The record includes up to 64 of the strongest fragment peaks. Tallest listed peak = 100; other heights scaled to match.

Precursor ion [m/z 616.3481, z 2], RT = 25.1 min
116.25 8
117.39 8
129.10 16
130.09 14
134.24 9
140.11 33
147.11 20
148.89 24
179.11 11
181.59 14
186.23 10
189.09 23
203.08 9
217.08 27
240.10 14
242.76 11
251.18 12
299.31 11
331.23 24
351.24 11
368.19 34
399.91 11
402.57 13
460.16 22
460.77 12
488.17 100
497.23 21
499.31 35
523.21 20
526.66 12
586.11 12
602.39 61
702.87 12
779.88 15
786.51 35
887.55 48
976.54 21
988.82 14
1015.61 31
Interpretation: SEQTK(+56.03)GTLK(+56.03)K - 0.90
Mods: propionylation on K5 and propionylation on K9 | Elemental formula: C53H94N14O19 | Matched intensity: 40% | Cleavages seen: 6 of 9 | From protein: Large ribosomal subunit protein uL29 (rpl29p, A0A060HNA6) | Protein positions: 33-42 | Neutral mass: 1230.682 Da | Order not fixed by the main ion series: S1-E2, G6-L8
Fragment ions: 129.10 is y1-H2O+, 130.09 is y1-NH3+, 147.11 is y1+, 189.09 is a2+, 217.08 is b2+, 331.23 is y2+, 499.31 is y8-H2O++, 602.39 is y5+, 786.51 is y6+, 887.55 is y7+, 1015.61 is y8+

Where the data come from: The sample: organism: Acanthamoeba castellanii; extract: acid-extracted histones. The digestion used trypsin. Fragment spectra were generated by HCD and measured on Orbitrap Fusion Lumos.